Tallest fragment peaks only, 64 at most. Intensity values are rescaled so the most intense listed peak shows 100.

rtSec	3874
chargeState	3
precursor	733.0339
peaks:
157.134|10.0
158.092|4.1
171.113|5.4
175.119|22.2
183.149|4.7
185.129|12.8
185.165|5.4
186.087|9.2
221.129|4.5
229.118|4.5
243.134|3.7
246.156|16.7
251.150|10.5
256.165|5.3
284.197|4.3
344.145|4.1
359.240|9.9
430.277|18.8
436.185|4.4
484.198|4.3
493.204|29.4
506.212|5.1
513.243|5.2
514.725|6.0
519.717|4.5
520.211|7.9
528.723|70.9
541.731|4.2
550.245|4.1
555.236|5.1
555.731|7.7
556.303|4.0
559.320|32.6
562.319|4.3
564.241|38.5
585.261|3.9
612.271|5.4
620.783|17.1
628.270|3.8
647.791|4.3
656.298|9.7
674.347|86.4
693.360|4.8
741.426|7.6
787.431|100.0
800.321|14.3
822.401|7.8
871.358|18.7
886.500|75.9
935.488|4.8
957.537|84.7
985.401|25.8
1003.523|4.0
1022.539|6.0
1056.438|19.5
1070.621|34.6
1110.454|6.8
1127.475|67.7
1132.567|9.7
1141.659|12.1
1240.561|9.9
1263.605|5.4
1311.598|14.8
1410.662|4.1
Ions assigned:
y1 +R	175.119
y2 +A	246.156
y3 +L	359.240
y4 +A	430.277
y5 +E	559.320
y6 +D	674.347
y7 +L	787.431
y8 +V	886.500
y9 +A	957.537
y10 +L	1070.621
y11 +A	1141.659
b2 +LH	251.150
b4 +FD	513.243
b5 +N[Deamidated]	628.270
b7 +GD	800.321
b8 +A	871.358
b8²⁺	436.185
b9 +N	985.401
b9²⁺	493.204
b10 +A	1056.438
b10²⁺	528.723
b11 +A	1127.475
b11²⁺	564.241
b12 +L	1240.561
b12²⁺	620.783
b13 +A	1311.598
b13²⁺	656.298
b14 +V	1410.662
y1-NH3	158.092
b9-H2O²⁺	484.198
b10-H2O²⁺	519.717
b10-NH3²⁺	520.211
b11-NH3	1110.454
b11-H2O²⁺	555.236
b11-NH3²⁺	555.731
b12-NH3²⁺	612.271
b13-NH3²⁺	647.791
internal AL-CO	157.134
internal AV	171.113
internal AL	185.129
internal AN	186.087
internal LD	229.118
internal AAL	256.165
internal LAV	284.197
Peptide matches:
1) LHFDN[Deamidated]GDANAALAVLDEALAR	0.95
Precursor mass error: -0.6 ppm
Matched intensity: 90%
Cleavages seen: 17 of 20
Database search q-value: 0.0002
Residues whose order the peaks leave open: L1-H2, F3-D4, G6-D7

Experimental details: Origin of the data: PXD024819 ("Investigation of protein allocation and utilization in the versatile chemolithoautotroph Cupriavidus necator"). The sample under study is from Cupriavidus necator H16. Protease used: trypsin. Fragmentation was carried out by HCD, with Q Exactive HF as the instrument.